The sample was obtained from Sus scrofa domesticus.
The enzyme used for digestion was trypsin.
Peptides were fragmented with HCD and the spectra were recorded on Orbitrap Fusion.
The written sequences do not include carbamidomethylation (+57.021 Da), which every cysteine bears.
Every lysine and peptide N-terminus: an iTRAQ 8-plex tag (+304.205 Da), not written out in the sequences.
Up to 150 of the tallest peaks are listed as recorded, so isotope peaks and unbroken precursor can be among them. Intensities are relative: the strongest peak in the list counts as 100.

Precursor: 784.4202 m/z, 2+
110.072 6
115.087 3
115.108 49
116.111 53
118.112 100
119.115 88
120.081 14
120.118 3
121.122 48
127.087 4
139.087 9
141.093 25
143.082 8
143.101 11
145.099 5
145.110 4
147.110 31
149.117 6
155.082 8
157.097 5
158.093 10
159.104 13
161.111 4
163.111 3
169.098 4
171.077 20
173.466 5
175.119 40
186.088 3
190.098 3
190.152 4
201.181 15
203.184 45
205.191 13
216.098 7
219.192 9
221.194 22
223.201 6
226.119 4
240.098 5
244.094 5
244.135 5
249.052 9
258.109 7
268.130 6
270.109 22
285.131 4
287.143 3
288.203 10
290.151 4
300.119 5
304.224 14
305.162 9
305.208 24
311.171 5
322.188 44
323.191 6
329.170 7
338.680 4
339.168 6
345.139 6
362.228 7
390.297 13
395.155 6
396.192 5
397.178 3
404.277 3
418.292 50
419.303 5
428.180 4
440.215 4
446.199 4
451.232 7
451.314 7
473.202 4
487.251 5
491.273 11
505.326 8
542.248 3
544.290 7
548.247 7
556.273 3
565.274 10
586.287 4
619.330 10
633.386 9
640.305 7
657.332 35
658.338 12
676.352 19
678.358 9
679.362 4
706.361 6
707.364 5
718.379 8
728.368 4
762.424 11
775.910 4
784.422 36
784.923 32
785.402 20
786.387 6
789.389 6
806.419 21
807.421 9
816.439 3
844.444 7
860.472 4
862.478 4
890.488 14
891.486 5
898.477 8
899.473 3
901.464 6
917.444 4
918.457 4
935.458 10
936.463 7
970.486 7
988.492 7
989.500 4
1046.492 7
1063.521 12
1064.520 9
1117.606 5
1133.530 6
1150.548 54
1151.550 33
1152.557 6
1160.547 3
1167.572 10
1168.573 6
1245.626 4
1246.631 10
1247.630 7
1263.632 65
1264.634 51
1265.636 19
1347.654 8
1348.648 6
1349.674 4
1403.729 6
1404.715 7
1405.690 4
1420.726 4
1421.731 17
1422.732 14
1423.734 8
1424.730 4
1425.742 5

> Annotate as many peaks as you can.
| m/z | ion |
|---|---|
| 115.108 | reporter |
| 116.111 | reporter |
| 118.112 | reporter |
| 119.115 | reporter |
| 120.118 | reporter |
| 121.122 | reporter |
| 158.093 | y1-NH3 |
| 175.119 | y1 |
| 305.162 | y2-NH3 |
| 322.188 | y2 |
| 323.191 | y2 13C |
| 345.139 | internal SQE |
| 390.297 | a1 |
| 418.292 | b1 |
| 451.232 | y3 |
| 473.202 | internal SQEQ |
| 505.326 | b2 |
| 548.247 | y4-NH3 |
| 565.274 | y4 |
| 633.386 | b3 |
| 678.358 | y5 |
| 679.362 | y5 13C |
| 762.424 | b4 |
| 775.910 | p-NH3(2+) |
| 784.422 | p(2+) |
| 784.923 | p(2+) 13C |
| 789.389 | y6-NH3 |
| 806.419 | y6 |
| 807.421 | y6 13C |
| 890.488 | b5 |
| 891.486 | b5 13C |
| 917.444 | y7-H2O |
| 935.458 | y7 |
| 936.463 | y7 13C |
| 1046.492 | y8-NH3 |
| 1063.521 | y8 |
| 1064.520 | y8 13C |
| 1117.606 | b7 |
| 1133.530 | y9-NH3 |
| 1150.548 | y9 |
| 1151.550 | y9 13C |
| 1152.557 | y9 13C2 |

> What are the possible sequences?
1. LSQEQLNEFR: 99%

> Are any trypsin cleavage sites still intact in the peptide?
Missed sites: 0.